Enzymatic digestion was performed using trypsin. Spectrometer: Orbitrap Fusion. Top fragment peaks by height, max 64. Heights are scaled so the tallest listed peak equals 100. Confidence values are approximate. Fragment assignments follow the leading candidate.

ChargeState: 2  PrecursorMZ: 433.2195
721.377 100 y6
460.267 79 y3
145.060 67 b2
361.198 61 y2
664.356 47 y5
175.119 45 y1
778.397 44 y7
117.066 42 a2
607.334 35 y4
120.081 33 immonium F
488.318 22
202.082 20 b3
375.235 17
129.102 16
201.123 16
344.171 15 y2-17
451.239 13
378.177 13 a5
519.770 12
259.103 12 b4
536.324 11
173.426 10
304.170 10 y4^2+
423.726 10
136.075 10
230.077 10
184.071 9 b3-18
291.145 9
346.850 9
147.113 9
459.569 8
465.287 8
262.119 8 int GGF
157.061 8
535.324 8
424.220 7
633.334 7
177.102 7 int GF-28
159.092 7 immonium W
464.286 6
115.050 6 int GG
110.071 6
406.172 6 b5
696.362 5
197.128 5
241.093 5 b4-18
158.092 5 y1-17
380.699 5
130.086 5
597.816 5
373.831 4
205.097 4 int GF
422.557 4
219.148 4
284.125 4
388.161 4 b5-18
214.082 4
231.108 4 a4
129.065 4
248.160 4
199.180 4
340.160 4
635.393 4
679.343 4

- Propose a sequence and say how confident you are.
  {"SGGGFVWR": "99%"}